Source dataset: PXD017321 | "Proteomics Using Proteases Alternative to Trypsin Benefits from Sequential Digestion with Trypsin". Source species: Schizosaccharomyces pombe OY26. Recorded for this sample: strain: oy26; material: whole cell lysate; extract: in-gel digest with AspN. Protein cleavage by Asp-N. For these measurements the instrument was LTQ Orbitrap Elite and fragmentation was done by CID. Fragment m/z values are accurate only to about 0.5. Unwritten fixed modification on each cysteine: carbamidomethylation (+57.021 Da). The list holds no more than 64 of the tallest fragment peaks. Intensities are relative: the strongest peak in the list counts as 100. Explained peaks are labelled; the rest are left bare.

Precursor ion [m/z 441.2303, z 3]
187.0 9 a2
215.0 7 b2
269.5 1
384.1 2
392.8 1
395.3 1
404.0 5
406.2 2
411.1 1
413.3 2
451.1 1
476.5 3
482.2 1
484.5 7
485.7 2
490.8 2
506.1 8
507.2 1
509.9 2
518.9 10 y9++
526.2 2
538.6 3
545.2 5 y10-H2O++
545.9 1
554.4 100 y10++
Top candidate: DVAGKIAESFER
Reliability: 0.99
Molecular formula: C57H92N16O20 | Calculated monoisotopic mass: 1320.6674 Da | Backbone bonds with an ion: 2 of 11 | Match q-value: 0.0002 | Precursor neutral mass: 1320.669 Da